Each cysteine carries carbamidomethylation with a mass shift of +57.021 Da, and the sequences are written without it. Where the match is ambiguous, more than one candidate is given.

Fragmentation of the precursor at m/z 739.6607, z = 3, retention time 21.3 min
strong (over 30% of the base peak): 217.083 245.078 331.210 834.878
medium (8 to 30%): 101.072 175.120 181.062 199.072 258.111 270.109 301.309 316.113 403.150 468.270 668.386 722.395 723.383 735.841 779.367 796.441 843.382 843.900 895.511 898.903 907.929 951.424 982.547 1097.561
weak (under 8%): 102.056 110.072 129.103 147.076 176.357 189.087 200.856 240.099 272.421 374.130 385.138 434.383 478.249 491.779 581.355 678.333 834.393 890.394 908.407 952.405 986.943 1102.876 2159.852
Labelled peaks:
175.120,y1 +R
331.210,y3 +GV
468.270,y4 +H
581.355,y5 +L
668.386,y6 +S
796.441,y7 +Q
895.511,y8 +V
982.547,y9 +S
491.779,y9(2+)
1097.561,y10 +D
678.333,y12(2+) +EE
735.841,y13(2+) +D
779.367,y14(2+) +S
843.382,y15(2+) +Q
907.929,y16(2+) +E
951.424,y17(2+) +S
986.943,y18(2+) +A
245.078,b2 +DE
316.113,b3 +A
403.150,b4 +S
834.393,y15-H2O(2+)
834.878,y15-NH3(2+)
898.903,y16-H2O(2+)
385.138,b4-H2O
217.083,a2
240.099,int(EQ-H2O)
258.111,int(EQ)
101.072,Q immonium
102.056,E immonium
110.072,H immonium
Peptide candidates:
#1 DEASEQSDEEDSVQSLHGVR (confidence 99%)
PTMs: none; Chemical formula: C87H137N27O41; Measured neutral mass: 2215.960 Da; Order taken from the database: D1-E2, G18-V19

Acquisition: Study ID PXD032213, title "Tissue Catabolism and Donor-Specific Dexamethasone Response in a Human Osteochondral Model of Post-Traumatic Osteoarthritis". Sample from Homo sapiens. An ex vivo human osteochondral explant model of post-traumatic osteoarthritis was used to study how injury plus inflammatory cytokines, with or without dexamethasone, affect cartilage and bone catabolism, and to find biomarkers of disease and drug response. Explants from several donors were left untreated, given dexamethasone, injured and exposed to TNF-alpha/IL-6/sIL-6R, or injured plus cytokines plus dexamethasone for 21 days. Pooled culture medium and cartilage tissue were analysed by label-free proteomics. Conditions of this sample: material: explant culture medium; clinical group: normal (Collins grade 0-1); treatment: no treatment; time: pooled medium days 3-21; medium: low-glucose phenol red-free DMEM. Enzymatic digestion was performed using trypsin. Data were collected with HCD fragmentation on Q Exactive HF-X.